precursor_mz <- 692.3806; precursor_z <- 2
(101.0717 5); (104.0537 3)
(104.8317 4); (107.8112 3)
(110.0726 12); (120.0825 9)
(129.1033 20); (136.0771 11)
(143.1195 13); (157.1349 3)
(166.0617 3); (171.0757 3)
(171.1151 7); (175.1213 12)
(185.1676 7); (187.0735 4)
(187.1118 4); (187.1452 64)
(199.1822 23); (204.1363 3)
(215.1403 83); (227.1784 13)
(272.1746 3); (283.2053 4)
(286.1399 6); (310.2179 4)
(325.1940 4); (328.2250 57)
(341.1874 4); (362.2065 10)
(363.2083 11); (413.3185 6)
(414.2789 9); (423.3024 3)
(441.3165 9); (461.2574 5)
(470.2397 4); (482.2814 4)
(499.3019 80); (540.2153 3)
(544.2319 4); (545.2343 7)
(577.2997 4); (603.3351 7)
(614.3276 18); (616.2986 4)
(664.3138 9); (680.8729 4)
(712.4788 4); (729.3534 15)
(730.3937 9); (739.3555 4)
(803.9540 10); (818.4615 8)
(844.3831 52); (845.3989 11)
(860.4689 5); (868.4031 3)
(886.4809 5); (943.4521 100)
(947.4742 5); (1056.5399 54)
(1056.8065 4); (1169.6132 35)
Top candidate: TILIVDDDPNIR
Assignment confidence: very strong
Lower-ranked matches: none close
Monoisotopic mass: 1382.7405 Da; Precursor error: +4.4 ppm; Share of listed intensity explained: 67%; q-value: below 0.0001; Observed mass: 1382.747 Da; Order taken from the database: T1-I2, P9-I11
Assigned peaks:
175.1213 y1+
499.3019 y4+
614.3276 y5+
729.3534 y6+
844.3831 y7+
943.4521 y8+
1056.5399 y9+
1169.6132 y10+
215.1403 b2+
328.2250 b3+
310.2179 b3-H2O+
423.3024 b4-H2O+
187.1452 a2+
199.1822 int IL-CO
227.1784 int IL

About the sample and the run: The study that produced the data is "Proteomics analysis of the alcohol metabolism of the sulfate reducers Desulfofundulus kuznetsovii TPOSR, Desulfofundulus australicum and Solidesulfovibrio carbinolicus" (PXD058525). Recorded for this sample: material: cells; genotype: wild type; treatment: electron donor: methanol; dose: 20 mM; medium: sulfate basal medium with cobalt and vitamin B12; time: mid-exponential phase. Peptides were generated by digestion with trypsin. Instrument used: Orbitrap Exploris 480. Fragmentation used: HCD.